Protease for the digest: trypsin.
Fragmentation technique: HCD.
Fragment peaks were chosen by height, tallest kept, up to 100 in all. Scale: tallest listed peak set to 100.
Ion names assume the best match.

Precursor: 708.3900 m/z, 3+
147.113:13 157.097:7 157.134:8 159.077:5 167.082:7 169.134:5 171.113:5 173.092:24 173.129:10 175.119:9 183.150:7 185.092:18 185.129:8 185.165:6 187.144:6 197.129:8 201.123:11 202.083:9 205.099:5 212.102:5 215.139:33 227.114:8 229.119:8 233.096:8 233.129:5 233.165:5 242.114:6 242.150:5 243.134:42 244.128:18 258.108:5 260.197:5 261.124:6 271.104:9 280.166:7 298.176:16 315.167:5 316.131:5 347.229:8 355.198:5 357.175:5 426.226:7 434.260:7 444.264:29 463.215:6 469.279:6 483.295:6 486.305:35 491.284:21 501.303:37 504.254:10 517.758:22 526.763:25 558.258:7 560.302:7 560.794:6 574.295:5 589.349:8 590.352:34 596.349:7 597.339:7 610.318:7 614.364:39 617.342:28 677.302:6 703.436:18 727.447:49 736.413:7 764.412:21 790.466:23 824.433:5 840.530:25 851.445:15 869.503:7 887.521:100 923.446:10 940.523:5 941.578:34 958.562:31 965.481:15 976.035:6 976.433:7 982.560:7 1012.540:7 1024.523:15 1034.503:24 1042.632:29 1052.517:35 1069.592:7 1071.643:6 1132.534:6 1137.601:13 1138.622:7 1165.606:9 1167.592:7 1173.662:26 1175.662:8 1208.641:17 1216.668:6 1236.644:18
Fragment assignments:
147.11	y1 +K
260.20	y2 +I
347.23	y3 +S
434.26	y4 +S
491.28	y5 +G
590.35	y6 +V
703.44	y7 +I
790.47	y8 +S
887.52	y9 +P
444.26	y9(2+)
958.56	y10 +A
1071.64	y11 +L
940.52	y18(2+)
504.25	b4
617.34	b5 +L
764.41	b6 +F
851.45	b7 +S
426.23	b7(2+)
965.48	b8 +N
1052.52	b9 +S
526.76	b9(2+)
1165.61	b10 +L
1236.64	b11 +A
869.50	y9-H2O
227.11	b2-NH3
1034.50	b9-H2O
517.76	b9-H2O(2+)
574.30	b10-H2O(2+)
610.32	b11-NH3(2+)
589.35	a5
736.41	a6
1024.52	a9
1137.60	a10
1208.64	a11
244.13	internal VGS
280.17	internal PSI-H2O
298.18	internal PSI
315.17	internal NSL
Possible identities:
1. SRPYLFSNSLAPSIVGSSIK (prob. 0.99)
Chemical formula: C96H155N25O29 | Monoisotopic mass: 2122.1423 Da | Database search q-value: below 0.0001 | Observed mass: 2122.148 Da | Order taken from the database: S1-R2, P3-Y4
Another precursor seems to contribute: LEMTTLIQPITR (2+, m/z 708.40): y1 175.12, b2 243.13, y4 486.31, y5 614.36, y6 727.45, y7 840.53, y8 941.58, y9 1042.63, y10 1173.66